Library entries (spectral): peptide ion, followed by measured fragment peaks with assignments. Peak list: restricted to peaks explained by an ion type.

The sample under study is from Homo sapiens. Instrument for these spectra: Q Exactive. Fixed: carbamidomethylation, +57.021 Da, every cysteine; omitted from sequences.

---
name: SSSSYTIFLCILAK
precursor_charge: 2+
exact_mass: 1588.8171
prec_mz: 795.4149
peak_mz: [120.080, 129.101, 130.086, 136.075, 147.076, 147.112, 157.061, 175.071, 200.139, 201.122, 215.138, 218.149, 244.093, 274.123, 331.126, 331.234, 387.207, 444.316, 534.272, 604.349, 717.433, 864.501, 977.584, 1078.624, 1241.703]
abundance: [35, 22, 10, 46, 15, 18, 14, 40, 12, 15, 12, 18, 35, 12, 21, 25, 12, 13, 16, 29, 30, 100, 41, 66, 16]
ion: ["imm F", "y(1)-18", "y(1)-17", "imm Y", "a(2)", "y(1)", "b(2)-18", "b(2)", "y(2)-18", "y(2)-17", "internal TI", "y(2)", "b(3)-18", "internal LC", "b(4)-18", "y(3)", "internal LCI", "y(4)", "internal IFLC", "y(5)", "y(6)", "y(7)", "y(8)", "y(9)", "y(10)"]
Confidence: 99%

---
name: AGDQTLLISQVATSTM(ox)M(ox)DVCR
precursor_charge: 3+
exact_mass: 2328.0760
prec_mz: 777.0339
peak_mz: [175.118, 216.097, 244.092, 315.165, 335.150, 434.216, 472.684, 568.273, 586.283, 681.361, 696.278, 699.369, 779.319, 812.450, 843.318, 880.365, 944.354, 967.399, 1031.391, 1068.447, 1132.441, 1139.487, 1203.478]
abundance: [55, 100, 64, 42, 41, 38, 44, 57, 54, 33, 44, 75, 44, 59, 46, 58, 38, 41, 79, 71, 100, 72, 94]
ion: ["y(1)", "a(3)", "b(3)", "internal SQV", "y(2)", "y(3)", "y(7)^2+", "b(6)-18", "b(6)", "b(7)-18", "y(5)", "b(7)", "y(6)-64", "b(8)", "y(6)", "y(7)-64", "y(7)", "y(8)-64", "y(8)", "y(9)-64", "y(9)", "y(10)-64", "y(10)"]
Confidence: 99%

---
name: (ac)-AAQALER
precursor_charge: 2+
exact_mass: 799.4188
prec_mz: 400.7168
peak_mz: [86.061, 86.097, 101.071, 114.055, 157.097, 175.119, 185.092, 200.103, 287.136, 304.163, 308.675, 313.151, 391.710, 417.245, 488.282, 616.340, 687.378]
abundance: [11, 21, 3, 18, 12, 27, 100, 8, 6, 6, 4, 9, 4, 16, 15, 35, 12]
ion: ["a(1)", "imm L/I", "imm Q", "b(1)", "a(2)", "y(1)", "b(2)", "internal AQ", "y(2)-17", "y(2)", "y(5)^2+", "b(3)", "precursor-18^2+", "y(3)", "y(4)", "y(5)", "y(6)"]
Confidence: 99%